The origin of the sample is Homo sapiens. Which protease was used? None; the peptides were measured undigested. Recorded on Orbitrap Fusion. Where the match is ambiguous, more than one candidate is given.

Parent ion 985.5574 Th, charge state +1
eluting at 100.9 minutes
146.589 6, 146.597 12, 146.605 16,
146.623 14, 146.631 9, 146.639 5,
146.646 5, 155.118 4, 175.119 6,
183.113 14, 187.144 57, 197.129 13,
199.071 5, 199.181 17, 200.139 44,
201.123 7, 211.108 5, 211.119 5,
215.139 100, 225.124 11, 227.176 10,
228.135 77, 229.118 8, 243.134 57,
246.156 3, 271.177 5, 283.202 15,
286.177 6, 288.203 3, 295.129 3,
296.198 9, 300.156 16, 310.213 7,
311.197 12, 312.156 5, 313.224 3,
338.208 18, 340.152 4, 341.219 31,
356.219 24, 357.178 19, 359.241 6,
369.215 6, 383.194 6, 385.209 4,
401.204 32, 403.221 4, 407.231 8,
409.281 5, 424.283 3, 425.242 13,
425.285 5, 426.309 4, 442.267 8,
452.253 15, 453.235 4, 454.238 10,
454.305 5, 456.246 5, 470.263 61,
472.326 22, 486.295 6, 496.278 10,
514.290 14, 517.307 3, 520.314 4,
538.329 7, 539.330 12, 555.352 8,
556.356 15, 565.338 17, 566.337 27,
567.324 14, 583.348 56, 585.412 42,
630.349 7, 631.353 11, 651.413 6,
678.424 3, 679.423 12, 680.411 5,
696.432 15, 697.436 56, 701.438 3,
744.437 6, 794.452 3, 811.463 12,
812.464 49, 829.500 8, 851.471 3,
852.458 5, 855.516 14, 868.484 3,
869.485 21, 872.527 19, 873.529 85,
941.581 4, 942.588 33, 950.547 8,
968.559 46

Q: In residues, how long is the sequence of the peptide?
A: 9 residues.

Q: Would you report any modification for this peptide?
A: No modification to report.

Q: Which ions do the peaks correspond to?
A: 215.139 = a2; 243.134 = b2; 341.219 = internal LIN; 356.219 = b3; 385.209 = y4-H2O; 403.221 = y4; 442.267 = a4; 452.253 = b4-H2O; 453.235 = b4-NH3; 454.305 = internal LINI; 456.246 = internal NIID; 470.263 = b4; 555.352 = a5; 565.338 = b5-H2O; 583.348 = b5; 630.349 = y6; 678.424 = b6-H2O; 696.432 = b6; 811.463 = b7; 868.484 = b8

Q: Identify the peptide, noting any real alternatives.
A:
  ELINIIDGV (almost certain)

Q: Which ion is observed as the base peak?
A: Ion a2 is the peak at m/z 215.139: the first 2 residues (EL), charge 1+, minus CO.

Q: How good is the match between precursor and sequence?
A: m/z calculated: 985.5564. Resulting error: +1.0 ppm.

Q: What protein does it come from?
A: Multiple coagulation factor deficiency protein 2 (MCFD2, Q8NI22), residues 116 to 124.

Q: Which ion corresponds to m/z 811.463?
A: The peak at m/z 811.463 is the ion b7, which here means the first 7 residues (ELINIID), charge 1+.